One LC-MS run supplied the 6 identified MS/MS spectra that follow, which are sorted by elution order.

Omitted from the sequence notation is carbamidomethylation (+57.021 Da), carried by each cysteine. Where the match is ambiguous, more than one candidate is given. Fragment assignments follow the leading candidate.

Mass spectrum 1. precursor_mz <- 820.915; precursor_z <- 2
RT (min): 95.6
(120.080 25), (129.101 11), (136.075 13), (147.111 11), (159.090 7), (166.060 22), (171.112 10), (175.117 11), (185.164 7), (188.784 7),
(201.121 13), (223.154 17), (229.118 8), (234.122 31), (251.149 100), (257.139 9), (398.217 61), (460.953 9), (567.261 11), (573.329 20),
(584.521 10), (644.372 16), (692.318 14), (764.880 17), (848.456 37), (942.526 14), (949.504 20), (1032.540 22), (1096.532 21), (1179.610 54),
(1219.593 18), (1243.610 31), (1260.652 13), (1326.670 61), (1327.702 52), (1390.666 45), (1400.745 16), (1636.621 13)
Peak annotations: 175.117: y1 +R, 573.329: y5, 644.372: y6 +A, 848.456: y8 +GF, 949.504: y9 +T, 1096.532: y10 +M(ox), 1243.610: y11 +F, 1390.666: y12 +F, 251.149: b2 +LH, 398.217: b3 +F, 692.318: b5 +FM(ox), 1032.540: y10-CH4SO, 1179.610: y11-CH4SO, 1326.670: y12-CH4SO, 223.154: a2, 120.080: Imm-F
Best match: LHFFM(ox)TGFAPLTSR 0.99

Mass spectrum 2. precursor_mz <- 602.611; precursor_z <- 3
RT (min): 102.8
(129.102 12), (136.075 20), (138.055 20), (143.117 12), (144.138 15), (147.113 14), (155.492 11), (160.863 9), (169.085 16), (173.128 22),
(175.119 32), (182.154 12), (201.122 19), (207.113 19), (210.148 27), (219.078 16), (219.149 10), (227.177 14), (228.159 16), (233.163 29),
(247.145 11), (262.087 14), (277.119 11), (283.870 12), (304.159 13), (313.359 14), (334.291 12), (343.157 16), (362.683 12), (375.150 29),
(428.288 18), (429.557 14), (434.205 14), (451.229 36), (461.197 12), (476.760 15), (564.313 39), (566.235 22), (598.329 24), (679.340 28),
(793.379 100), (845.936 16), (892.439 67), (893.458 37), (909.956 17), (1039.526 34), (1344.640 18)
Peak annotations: 175.119: y1 +R, 304.159: y2 +E, 451.229: y3 +F, 564.313: y4 +L, 679.340: y5 +D, 793.379: y6 +N, 892.439: y7 +V, 1039.526: y8 +F, 219.078: b2 +AM(ox), 566.235: b5 +SIM(ox), 434.205: y3-NH3, 173.128: int(SI-CO), 201.122: int(SI), 219.149: int(FV-CO), 247.145: int(FV), 262.087: int(M(ox)N), 277.119: int(FE)
Best match: AM(ox)SIM(ox)NSFVNDLFER 0.99

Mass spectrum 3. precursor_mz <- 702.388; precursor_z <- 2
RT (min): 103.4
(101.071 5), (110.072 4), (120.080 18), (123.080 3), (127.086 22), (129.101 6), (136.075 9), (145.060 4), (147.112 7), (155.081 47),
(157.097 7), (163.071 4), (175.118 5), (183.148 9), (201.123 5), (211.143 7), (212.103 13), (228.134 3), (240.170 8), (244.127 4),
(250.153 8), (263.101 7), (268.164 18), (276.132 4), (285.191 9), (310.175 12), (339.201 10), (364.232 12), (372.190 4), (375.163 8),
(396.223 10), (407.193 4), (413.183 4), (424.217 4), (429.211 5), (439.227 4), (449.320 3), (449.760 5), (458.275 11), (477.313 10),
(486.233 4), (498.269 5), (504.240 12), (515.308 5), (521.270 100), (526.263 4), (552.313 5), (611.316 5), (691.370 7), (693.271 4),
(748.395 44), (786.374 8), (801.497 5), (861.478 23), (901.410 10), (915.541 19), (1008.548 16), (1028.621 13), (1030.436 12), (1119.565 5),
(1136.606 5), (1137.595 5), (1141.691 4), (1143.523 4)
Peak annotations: 147.112: y1 +K, 310.175: y2 +Y, 424.217: y3 +N, 521.270: y4 +P, 691.370: y6 +GI, 748.395: y7 +G, 861.478: y8 +L, 1008.548: y9 +F, 1136.606: y10 +Q, 155.081: b2 +GP, 268.164: b3 +L, 396.223: b4 +Q, 129.101: y1-H2O, 407.193: y3-NH3, 504.240: y4-NH3, 250.153: b3-H2O, 526.263: b5-NH3, 127.086: a2, 240.170: a3, 183.148: int(PL-CO), 211.143: int(PL), 212.103: int(PN), 228.134: int(LGG), 276.132: int(QF), 339.201: int(PLQ), 375.163: int(PNY), 101.071: Imm-Q, 120.080: Imm-F, 136.075: Imm-Y
Best match: GPLQFLGGIPNYK 0.99

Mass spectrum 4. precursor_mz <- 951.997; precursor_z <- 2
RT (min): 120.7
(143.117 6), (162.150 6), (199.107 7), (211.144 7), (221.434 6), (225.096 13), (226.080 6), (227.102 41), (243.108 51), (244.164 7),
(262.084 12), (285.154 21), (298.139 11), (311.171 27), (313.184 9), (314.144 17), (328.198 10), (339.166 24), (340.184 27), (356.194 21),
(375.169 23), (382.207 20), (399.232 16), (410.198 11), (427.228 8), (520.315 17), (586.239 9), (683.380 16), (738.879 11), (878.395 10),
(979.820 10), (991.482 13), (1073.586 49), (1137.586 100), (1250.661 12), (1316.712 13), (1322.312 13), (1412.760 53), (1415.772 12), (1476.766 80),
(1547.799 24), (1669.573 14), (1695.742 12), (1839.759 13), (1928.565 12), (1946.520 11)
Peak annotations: 520.315: y4, 683.380: y5 +Y, 1137.586: y9, 1250.661: y10 +I, 1476.766: y12 +PE, 738.879: y12++, 1547.799: y13 +A, 243.108: b3 +ANG, 356.194: b4 +L, 427.228: b5 +A, 1073.586: y9-CH4SO, 1412.760: y12-CH4SO, 225.096: b3-H2O, 226.080: b3-NH3, 339.166: b4-NH3, 410.198: b5-NH3, 328.198: a4, 399.232: a5, 199.107: int(PE-CO), 211.144: int(IP), 227.102: int(PE), 285.154: int(NGL), 298.139: int(APE), 340.184: int(PEI)
Best match: ANGLAPEIPEDLYM(ox)LIK 0.90

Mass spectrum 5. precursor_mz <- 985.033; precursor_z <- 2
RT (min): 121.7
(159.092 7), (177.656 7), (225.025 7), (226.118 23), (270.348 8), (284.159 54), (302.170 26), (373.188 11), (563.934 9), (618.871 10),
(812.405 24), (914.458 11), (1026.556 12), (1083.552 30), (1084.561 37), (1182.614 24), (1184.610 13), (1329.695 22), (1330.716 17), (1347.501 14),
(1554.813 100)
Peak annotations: 812.405: y7, 1026.556: y9 +LT, 1083.552: y10 +G, 1182.614: y11 +V, 1329.695: y12 +F, 1554.813: y14 +PQ, 302.170: b3 +STI, 284.159: b3-H2O, 226.118: int(PQ), 373.188: int(PQF), 1084.561: y10 isotope
Best match: STILPQFVGLTFGVYNGR 0.90

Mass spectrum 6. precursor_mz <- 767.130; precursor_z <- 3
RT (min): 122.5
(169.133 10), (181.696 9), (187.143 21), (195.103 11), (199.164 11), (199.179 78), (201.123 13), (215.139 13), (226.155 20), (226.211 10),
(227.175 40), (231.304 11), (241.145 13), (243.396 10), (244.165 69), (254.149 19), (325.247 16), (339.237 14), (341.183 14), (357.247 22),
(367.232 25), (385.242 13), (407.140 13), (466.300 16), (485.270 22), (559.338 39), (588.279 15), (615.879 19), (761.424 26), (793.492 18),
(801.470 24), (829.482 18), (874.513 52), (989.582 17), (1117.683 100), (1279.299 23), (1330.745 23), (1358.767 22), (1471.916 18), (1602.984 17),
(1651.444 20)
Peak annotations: 244.165: y2 +PK, 357.247: y3 +L, 793.492: y7, 1117.683: y10 +PNI, 559.338: y10++, 615.879: y11++ +L, 801.470: y16++, 227.175: b2 +LL, 385.242: b4 +GT, 226.155: y2-H2O, 339.237: y3-H2O, 367.232: b4-H2O, 466.300: b5-H2O, 199.179: a2, 187.143: int(TI-CO), 201.123: int(TV), 215.139: int(TI)
Best match: LLGTVTIASGGVLPNIHSVLLPK 0.90

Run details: Metaproteomics of free-living bacterioplankton (0.2–3 µm) during a North Sea spring phytoplankton bloom, sampled at 7 am and 9 pm on three consecutive days to resolve semi-diurnal changes, plus single morning samples six days before and four days after to capture longer-term changes. Each filter was analysed in replicate by gel fractionation LC-MS/MS. Seawater sequentially filtered (10, 3, 0.2 µm); 0.2 µm filter proteins extracted, TCA precipitated, SDS-PAGE separated into 20 gel slices, in-gel trypsin digestion; label-free LC-MS/MS on Q Exactive. Conditions of this sample: organism: bacterioplankton community (unclassified bacteria); material: seawater, 0.2-3 µm filter fraction (free-living bacteria); setting: coastal North Sea, 1 m depth, spring phytoplankton bloom; time: sampling day 7; time of day: 9 pm (late); fraction: gel slice 19. Protein cleavage by trypsin. The peptide ions were fragmented by HCD; the mass spectrometer was Q Exactive.